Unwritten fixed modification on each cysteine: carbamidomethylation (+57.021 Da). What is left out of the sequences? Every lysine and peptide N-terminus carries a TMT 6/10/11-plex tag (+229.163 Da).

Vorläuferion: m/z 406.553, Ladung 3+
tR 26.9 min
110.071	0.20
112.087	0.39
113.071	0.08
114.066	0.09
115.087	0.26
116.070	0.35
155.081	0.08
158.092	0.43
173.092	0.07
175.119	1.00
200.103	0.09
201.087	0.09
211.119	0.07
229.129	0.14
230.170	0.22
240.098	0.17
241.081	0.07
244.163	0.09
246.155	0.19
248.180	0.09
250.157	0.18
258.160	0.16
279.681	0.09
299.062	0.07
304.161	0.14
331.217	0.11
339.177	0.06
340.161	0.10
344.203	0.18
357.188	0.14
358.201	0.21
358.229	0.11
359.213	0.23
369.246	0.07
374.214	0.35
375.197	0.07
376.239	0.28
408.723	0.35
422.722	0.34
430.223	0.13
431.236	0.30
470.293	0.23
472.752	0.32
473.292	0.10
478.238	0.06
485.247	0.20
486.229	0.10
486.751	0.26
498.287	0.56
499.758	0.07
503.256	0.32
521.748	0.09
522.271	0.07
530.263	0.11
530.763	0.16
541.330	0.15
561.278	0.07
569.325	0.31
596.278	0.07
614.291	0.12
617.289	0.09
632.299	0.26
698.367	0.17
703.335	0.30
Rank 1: ERAEEQAR 0.99
Formula: C46[13C]4H85N16[15N]O18 | Cleavages seen: 7 of 7 | Organism: Homo sapiens | Neutral mass: 1216.637 Da | Order not shown by the fragments: none
Identified fragments:
  112.087 immonium R-NH3
  158.092 y1-NH3
  173.092 internal AE-CO
  175.119 y1
  200.103 internal QA
  201.087 internal AE
  229.129 y2-NH3
  230.170 tag ion
  246.155 y2
  258.160 b2(2+)
  331.217 a1
  357.188 y3-NH3
  358.201 b4(2+)
  359.213 b1
  374.214 y3
  422.722 b5(2+)
  430.223 y7(2+)
  478.238 b6-NH3(2+)
  485.247 y4-H2O
  486.229 y4-NH3
  486.751 b6(2+)
  498.287 b2-NH3
  503.256 y4
  522.271 b7(2+)
  569.325 b3-NH3
  614.291 y5-H2O
  632.299 y5
  698.367 b4-NH3
  703.335 y6

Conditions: Organism of origin: Homo sapiens. Enzyme: trypsin. Note that the instrument was Q Exactive.